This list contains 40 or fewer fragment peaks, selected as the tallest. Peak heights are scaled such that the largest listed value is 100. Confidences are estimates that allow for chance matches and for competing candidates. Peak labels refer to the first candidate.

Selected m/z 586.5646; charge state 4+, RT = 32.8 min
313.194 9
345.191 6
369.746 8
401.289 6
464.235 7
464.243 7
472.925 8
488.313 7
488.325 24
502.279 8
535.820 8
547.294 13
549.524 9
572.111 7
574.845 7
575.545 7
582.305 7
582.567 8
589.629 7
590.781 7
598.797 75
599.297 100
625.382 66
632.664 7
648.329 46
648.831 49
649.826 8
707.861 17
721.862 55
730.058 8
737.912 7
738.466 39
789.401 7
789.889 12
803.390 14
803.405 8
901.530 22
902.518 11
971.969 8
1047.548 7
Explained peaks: 401.289 -> y3 +RLL; 488.313 -> y4 +S; 625.382 -> y5 +H; 313.194 -> y5 2+; 738.466 -> y6 +L; 901.530 -> y7 +Y; 472.925 -> y12 3+; 464.243 -> b8 2+; 598.797 -> b11 2+ +PGD; 648.329 -> b12 2+ +V; 721.862 -> b13 2+ +F; 803.390 -> b14 2+ +Y; 971.969 -> b17 2+ +LHS; 582.305 -> precursor-NH3 4+; 599.297 -> b11 2+ M+1; 648.831 -> b12 2+ M+1
Top hit: RPPGREAYPGDVFYLHSRLL
Certainty: 90%
Could also be: none
Modifications: none; Chemical formula: C108H163N31O28; Mass error: +0.4 ppm; Share of listed intensity explained: 71%; Backbone bonds with an ion: 8 of 19; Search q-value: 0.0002; Protein: ATP synthase F(1) complex subunit alpha, mitochondrial (Atp5f1a, Q03265); Species: Mus musculus; Precursor neutral mass: 2342.229 Da; Residues the ladder does not order: R1-Y8, P9-D11, R18-L20

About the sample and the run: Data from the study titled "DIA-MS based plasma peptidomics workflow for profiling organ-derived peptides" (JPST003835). Sample: Mus musculus. Experimental condition: material: liver; extract: endogenous peptide extract. The experiment did not involve protease digestion of the sample. Instrument: timsTOF HT.